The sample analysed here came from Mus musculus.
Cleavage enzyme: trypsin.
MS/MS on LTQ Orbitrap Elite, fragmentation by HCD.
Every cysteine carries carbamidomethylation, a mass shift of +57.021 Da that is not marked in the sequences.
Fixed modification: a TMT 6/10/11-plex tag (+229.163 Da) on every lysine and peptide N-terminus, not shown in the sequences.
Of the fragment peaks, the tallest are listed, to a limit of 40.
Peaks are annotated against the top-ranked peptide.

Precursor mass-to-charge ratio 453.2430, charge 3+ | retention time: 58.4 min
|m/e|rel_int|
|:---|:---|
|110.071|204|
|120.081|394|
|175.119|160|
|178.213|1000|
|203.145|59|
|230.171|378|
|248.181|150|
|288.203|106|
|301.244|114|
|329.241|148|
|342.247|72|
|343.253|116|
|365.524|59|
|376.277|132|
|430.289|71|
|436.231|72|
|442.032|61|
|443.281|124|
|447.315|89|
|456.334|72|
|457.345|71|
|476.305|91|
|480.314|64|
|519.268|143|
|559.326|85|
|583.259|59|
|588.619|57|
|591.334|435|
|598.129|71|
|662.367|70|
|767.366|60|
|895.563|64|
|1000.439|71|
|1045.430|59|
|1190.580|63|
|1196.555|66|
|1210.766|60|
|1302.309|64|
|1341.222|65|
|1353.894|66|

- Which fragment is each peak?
  y1 +R at 175.119; y3 +NF at 436.231; y4 +M[Oxidation] at 583.259; b1 +V at 329.241; b2 +F at 476.305; b3 +D at 591.334; b4 +A at 662.367; y4-64 at 519.268; a1 at 301.244; immonium F at 120.081; whole tag at 230.171

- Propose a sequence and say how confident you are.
  VFDAIM[Oxidation]NFR 99%